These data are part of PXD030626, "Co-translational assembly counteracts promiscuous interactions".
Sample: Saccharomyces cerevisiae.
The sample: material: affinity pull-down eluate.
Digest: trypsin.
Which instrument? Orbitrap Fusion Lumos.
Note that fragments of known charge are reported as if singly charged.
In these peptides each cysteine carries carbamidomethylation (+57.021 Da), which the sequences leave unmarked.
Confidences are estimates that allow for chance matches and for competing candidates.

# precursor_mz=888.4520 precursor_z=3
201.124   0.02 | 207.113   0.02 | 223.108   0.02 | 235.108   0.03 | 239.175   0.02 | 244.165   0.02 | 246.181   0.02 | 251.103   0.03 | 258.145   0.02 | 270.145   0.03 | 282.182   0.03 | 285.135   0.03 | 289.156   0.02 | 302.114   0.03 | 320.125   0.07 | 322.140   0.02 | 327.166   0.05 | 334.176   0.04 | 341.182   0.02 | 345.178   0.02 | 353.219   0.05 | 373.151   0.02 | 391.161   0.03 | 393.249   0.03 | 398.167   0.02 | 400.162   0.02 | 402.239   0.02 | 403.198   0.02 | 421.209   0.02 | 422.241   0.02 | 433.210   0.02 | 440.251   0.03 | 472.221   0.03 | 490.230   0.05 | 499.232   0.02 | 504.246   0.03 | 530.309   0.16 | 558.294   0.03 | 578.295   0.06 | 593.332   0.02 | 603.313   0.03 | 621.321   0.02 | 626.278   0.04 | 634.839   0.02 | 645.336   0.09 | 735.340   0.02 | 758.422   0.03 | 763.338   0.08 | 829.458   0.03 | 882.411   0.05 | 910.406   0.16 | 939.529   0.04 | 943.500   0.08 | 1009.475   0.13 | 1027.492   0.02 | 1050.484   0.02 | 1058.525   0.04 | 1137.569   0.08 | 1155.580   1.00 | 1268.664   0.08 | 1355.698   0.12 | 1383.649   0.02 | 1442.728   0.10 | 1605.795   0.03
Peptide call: GNQSLVVLTESKGEYENETELPVK - 60%
Precursor neutral mass: 2662.334 Da
Ion assignments: [(246.18, "y2"), (1058.53, "y9"), (1442.73, "b14"), (1605.80, "b15")]